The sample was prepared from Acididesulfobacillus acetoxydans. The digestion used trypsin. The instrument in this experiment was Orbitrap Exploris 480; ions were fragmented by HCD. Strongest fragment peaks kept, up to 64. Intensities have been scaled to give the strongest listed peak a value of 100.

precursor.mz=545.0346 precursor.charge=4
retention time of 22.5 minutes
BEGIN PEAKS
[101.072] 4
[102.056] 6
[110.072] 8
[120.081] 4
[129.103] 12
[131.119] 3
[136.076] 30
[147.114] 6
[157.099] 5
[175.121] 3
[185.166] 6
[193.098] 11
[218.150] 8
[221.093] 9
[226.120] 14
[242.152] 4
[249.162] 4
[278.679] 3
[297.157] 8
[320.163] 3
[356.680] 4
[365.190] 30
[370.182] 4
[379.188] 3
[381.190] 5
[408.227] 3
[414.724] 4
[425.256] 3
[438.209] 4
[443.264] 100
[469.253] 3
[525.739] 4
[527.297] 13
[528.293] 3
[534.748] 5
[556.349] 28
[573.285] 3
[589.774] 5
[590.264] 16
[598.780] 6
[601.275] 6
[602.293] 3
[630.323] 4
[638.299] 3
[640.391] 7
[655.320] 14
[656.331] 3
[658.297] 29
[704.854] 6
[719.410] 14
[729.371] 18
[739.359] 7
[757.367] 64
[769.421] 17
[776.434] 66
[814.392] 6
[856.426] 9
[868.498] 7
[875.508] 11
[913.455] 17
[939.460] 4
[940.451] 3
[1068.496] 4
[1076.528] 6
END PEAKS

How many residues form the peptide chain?
A total of 18 residues.

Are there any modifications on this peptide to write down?
None.

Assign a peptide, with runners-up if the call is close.
LREQLEVLQEGFEHNHAK (0.99)

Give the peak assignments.
147.114 → y(1)
218.150 → y(2)
469.253 → y(4)
939.460 → y(8)
1068.496 → y(9)
534.748 → y(9) 2+
598.780 → y(10) 2+
655.320 → y(11) 2+
704.854 → y(12) 2+
527.297 → b(4)
769.421 → b(6)
868.498 → b(7)
129.103 → y(1)-H2O
525.739 → y(9)-H2O 2+
589.774 → y(10)-H2O 2+
590.264 → y(10)-NH3 2+
101.072 → imm Q
102.056 → imm E
110.072 → imm H
120.081 → imm F
Likely also present: GSVHGYGVVGYLPQAK [z=3] - b(4) 381.190, b(5) 438.209, y(4) 443.264, y(5) 556.349, b(6) 601.275, b(7) 658.297, y(6) 719.410, b(8) 757.367, y(7) 776.434, y(8) 875.508, b(10) 913.455, b(11) 1076.528